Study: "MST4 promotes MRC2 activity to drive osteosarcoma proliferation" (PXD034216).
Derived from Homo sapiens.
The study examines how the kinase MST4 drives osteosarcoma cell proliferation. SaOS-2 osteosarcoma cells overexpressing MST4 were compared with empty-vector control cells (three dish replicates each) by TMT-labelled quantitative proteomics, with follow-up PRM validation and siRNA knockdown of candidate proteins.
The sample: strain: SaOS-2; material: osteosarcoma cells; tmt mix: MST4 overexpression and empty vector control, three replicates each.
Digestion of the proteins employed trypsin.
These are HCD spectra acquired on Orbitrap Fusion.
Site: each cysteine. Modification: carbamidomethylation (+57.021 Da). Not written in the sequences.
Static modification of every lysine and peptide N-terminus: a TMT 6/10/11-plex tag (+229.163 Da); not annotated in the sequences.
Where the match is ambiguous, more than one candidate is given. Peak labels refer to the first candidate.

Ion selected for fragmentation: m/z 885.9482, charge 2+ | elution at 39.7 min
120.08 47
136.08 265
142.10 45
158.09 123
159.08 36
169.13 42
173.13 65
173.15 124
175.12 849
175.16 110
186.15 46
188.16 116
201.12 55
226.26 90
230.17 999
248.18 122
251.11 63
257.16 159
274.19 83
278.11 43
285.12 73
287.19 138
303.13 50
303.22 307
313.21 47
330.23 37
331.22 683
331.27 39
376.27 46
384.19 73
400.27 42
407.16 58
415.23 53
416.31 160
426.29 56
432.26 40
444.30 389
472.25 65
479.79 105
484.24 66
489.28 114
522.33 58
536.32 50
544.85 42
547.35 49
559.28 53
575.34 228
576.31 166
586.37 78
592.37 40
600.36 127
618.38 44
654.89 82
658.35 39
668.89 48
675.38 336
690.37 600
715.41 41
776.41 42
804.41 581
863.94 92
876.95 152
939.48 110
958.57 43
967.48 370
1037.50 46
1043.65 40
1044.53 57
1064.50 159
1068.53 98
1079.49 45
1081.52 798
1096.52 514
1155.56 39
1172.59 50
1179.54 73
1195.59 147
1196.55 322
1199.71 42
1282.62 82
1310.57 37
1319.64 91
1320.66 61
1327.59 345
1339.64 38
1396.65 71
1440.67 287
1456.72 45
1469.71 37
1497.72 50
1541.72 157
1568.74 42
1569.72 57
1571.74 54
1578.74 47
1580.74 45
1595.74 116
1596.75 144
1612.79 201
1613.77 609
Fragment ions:
ion	m/z
tag ion	230.17
y1	175.12
y10	1081.52
b1	331.22
b4	690.37
b5	804.41
b7	1096.52
b2	444.30
b6	967.48
y12	1327.59
y7	675.38
y11	1196.55
a1	303.22
y13	1440.67
imm Y	136.08
b3	575.34
y6	576.31
a2	416.31
y10-NH3	1064.50
y2-NH3	257.16
precursor-H2O(2+)	876.95
b8	1195.59
y1-NH3	158.09
y5	489.28
a6	939.48
y2	274.19
b9	1282.62
b11	1396.65
y9(2+)	484.24
y5-NH3	472.25
TV-CO internal	173.13
NYE internal	407.16
b2-H2O	426.29
TV internal	201.12
y4-NH3	415.23
y6-NH3	559.28
SGGT internal	303.13
b12	1497.72
a3	547.35
b7-NH3	1079.49
NY internal	278.11
a5	776.41
y4	432.26
y7-NH3	658.35
b10	1339.64
a12	1469.71
y12-NH3	1310.57
GT internal	159.08
Sequence: TLMDNYEVSGGTVR (confidence 99%)
Modified residues: only the fixed ones; Molecular formula: C72[13C]4H124N19[15N]O26S; Theoretical neutral mass: 1769.8821 Da; Precursor error: -0.1 ppm; Bonds covered: 13 of 13; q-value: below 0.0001; Species: Homo sapiens; Measured neutral mass: 1769.882 Da; Order not shown by the fragments: none